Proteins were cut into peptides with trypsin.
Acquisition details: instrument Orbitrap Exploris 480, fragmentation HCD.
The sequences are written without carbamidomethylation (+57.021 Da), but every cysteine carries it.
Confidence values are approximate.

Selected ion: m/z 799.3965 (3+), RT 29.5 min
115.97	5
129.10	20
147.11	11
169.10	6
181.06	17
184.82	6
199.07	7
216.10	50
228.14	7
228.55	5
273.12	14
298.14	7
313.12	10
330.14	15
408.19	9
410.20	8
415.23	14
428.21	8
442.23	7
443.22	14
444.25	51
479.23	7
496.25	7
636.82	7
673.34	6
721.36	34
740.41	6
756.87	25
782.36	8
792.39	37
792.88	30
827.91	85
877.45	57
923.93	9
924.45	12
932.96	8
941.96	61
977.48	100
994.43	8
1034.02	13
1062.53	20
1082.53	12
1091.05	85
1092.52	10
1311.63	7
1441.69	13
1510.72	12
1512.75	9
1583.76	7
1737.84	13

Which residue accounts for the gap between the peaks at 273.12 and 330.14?
The residue mass of glycine (G) is 57.02, which matches the gap of 57.02.

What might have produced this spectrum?
* SQGGLAEVAAAPADREEATQPAEK (0.99)

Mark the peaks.
129.10: y1-H2O; 147.11: y1; 169.10: internal AP; 199.07: b2-NH3; 216.10: b2; 228.14: internal GGL; 273.12: b3; 298.14: internal PAE; 313.12: b4-NH3; 330.14: b4; 415.23: a5; 428.21: y8-H2O^2; 443.22: b5; 444.25: y4; 496.25: b6-H2O; 673.34: y6; 721.36: y13^2; 756.87: y14^2; 792.39: y15^2; 827.91: y16^2; 877.45: y17^2; 932.96: y18-H2O^2; 941.96: y18^2; 977.48: y19^2; 1034.02: y20^2; 1062.53: y21^2; 1082.53: y22-NH3^2; 1091.05: y22^2; 1441.69: y13; 1512.75: y14; 1583.76: y15

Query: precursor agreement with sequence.
With a calculated m/z of 799.3945, the error comes to +2.6 ppm.

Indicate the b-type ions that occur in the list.
b2, b3, b4 and b5.

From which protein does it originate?
Homeobox protein cut-like 1 (Cux1, P53564), residues 1353 to 1376.

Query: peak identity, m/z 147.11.
m/z 147.11: y1, the last residue (K), charge 1+.